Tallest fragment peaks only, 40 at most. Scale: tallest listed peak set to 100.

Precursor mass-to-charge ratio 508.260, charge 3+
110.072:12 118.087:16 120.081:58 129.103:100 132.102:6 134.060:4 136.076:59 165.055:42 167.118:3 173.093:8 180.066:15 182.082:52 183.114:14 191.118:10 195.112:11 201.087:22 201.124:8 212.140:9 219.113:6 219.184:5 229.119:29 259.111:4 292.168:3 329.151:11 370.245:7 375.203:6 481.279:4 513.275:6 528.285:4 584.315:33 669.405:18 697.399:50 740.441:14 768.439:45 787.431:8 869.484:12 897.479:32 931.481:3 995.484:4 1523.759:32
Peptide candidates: {"KM(+15.99)YKEEGLKAFY": 0.90}
Elemental formula: C71H107N15O20S
Explained intensity: 27%
Cleavages seen: 3 of 11
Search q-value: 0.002
Precursor neutral mass: 1521.758 Da
Order taken from the database: K1-L8, K9-A10
Fragment matches: F immonium 120.081, Y immonium 136.076, y1 182.082, b2-CH4SO 212.140, b2-NH3 259.111, y2 329.151, GLKA internal 370.245, b3-CH4SO 375.203, y4 528.285, b8 995.484

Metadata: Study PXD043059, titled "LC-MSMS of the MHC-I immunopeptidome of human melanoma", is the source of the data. Sample organism: Homo sapiens. Sample conditions: extract: MHC class I immunoprecipitated peptides. Measurement was carried out with no protease digestion. Spectra were acquired on orbitrap.